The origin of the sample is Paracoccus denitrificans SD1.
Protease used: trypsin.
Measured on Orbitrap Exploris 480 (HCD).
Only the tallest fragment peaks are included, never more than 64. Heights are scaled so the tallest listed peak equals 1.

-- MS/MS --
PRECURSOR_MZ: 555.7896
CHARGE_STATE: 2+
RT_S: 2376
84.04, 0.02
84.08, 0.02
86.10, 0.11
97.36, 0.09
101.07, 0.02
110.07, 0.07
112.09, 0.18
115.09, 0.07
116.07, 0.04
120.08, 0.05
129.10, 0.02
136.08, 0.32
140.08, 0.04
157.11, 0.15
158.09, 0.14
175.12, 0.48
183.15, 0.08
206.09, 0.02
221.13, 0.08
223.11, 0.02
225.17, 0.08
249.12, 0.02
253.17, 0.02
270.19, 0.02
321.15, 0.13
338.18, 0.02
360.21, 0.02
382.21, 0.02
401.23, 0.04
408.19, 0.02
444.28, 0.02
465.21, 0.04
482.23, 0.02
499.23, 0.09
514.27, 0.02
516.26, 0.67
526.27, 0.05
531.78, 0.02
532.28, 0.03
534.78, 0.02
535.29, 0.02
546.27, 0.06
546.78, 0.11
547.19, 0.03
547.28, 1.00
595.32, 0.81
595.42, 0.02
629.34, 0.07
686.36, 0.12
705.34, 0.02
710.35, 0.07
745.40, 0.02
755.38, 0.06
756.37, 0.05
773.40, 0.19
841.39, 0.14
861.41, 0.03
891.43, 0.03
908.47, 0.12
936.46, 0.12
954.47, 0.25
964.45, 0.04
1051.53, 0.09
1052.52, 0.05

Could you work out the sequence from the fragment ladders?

Precursor at m/z 555.7896 and 2+, hence neutral mass 1109.565 Da.

y ions: C-terminus first, starting mass water plus a proton (19.018):
y1 175.12: +156.10 = R
y2 338.18: +163.06 = Y
y4 482.23: +144.05 = a gap (could be G + S, in either order)
y5 595.32: +113.09 = L/I
y6 710.35: +115.03 = D
y7 841.39: +131.04 = M
y8 954.47: +113.08 = L/I
What is left from the last y ion to MH+: 156.10 = R

b series, read from the N-terminus, starting from a proton (1.007):
b2 270.19: +269.18 = a gap (could be L/I + R, in either order)
b3 401.23: +131.04 = M
b4 516.26: +115.03 = D
b5 629.34: +113.08 = L/I
b6 686.36: +57.02 = G
b7 773.40: +87.04 = S
b8 936.46: +163.06 = Y
Whole peptide (MH+, less water) minus the last b ion: 156.10 = R

Peptide matched to the spectrum: RLMDLGSYR, computed mass 1109.565 Da. Caveat: nothing in these steps tells L from I.

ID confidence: 0.99
Peaks accounted for: {"prec-17^2": 547.28, "y5": 595.32, "b4": 516.26, "y1": 175.12, "imm. Y": 136.08, "y8": 954.47, "b7": 773.40, "imm. R-17": 112.09, "y1-18": 157.11, "y1-17": 158.09, "y7": 841.39, "y2-17": 321.15, "a8": 908.47, "b8": 936.46, "b6": 686.36, "imm. L/I": 86.10, "prec-18^2": 546.78, "b4-17": 499.23, "y6": 710.35, "b5": 629.34, "b7-18": 755.38, "b7-17": 756.37, "b3": 401.23, "y4-17": 465.21, "y4": 482.23, "a7": 745.40, "b2-17": 253.17, "y3-17": 408.19, "b2": 270.19, "y2": 338.18}